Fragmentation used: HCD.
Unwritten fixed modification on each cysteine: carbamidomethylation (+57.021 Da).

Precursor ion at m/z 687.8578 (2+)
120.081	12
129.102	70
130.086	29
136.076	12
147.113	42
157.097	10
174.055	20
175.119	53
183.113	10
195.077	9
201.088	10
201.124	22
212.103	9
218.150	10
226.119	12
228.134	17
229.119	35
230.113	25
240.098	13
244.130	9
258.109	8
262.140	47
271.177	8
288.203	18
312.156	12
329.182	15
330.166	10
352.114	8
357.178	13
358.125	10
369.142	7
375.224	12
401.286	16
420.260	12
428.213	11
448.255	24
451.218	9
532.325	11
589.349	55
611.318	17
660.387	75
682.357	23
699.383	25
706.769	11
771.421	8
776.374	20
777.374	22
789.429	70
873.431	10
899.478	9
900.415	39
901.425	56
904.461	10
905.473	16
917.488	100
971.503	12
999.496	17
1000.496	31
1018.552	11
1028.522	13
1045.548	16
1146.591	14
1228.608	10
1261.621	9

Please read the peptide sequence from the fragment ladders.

The neutral mass of the precursor (m/z 687.8578, 2+) is 1373.701 Da.

The y series is read from the C-terminus and starts from water plus a proton (19.018):
y1 175.119: +156.101 = R
y2 288.203: +113.084 = L/I
y3 401.286: +113.083 = L/I
y4 532.325: +131.039 = M
y5 589.349: +57.024 = G
y6 660.387: +71.038 = A
y7 789.429: +129.042 = E
y8 917.488: +128.059 = Q
y9 1045.548: +128.060 = Q
y10 1146.591: +101.043 = T
y11 1261.621: +115.030 = D
Gap from the last y ion to MH+: 113.09 = L/I

b ions: N-terminus first, starting mass one proton (1.007):
b2 229.119: +228.112 = a mass that would fit D + L/I, or E + V, or M + P
b3 330.166: +101.047 = T

LDTQQEAGMLLR is the matched peptide, and its calculated mass is 1373.697 Da. These steps cannot tell L from I.

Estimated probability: 99%
Annotated peaks: 175.12 y1, 288.20 y2, 401.29 y3, 532.33 y4, 589.35 y5, 660.39 y6, 789.43 y7, 917.49 y8, 1045.55 y9, 1146.59 y10, 1261.62 y11, 229.12 b2, 330.17 b3, 271.18 y2-NH3, 771.42 y7-H2O, 899.48 y8-H2O, 1028.52 y9-NH3, 312.16 b3-H2O, 201.12 a2, 201.09 int. EA, 212.10 int. TQ-H2O, 230.11 int. TQ, 240.10 int. QE-H2O, 258.11 int. QE